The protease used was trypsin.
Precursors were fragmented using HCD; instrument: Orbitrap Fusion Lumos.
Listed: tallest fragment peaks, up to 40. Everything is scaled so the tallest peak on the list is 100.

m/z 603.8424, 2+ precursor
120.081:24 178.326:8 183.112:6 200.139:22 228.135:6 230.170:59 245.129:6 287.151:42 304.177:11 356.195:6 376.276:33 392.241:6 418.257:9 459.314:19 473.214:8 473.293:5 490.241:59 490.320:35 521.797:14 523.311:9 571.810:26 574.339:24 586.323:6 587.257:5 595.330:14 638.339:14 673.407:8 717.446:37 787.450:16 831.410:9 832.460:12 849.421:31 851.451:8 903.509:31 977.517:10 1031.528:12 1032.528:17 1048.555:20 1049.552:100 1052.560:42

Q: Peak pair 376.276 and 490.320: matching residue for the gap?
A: Measured gap 114.044 versus residue mass 114.043: a match to asparagine (N).

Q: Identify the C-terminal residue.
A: Lysine, written K.

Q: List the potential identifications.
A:
1) FRADNLNK[TMT6plex]	confident

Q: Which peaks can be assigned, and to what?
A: 120.081 -> imm. F; 200.139 -> int(NL-28); 228.135 -> int(NL); 230.170 -> tag ion; 287.151 -> b2-17; 304.177 -> b2; 376.276 -> y1; 473.214 -> b4-17; 473.293 -> y2-17; 490.241 -> b4; 490.320 -> y2; 521.797 -> y7-17^2+; 587.257 -> b5-17; 595.330 -> parent-17^2+; 717.446 -> y4; 831.410 -> b7; 903.509 -> y6

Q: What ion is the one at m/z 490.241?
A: The ion b4 accounts for m/z 490.241: the first 4 residues (FRAD), charge 1+.

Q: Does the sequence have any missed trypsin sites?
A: Missed cleavage count: 1; located after R2.

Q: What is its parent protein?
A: Serine--tRNA ligase, cytoplasmic (SARS1, P49591), residues 48 to 55.

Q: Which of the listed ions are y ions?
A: y1, y2, y4 and y6.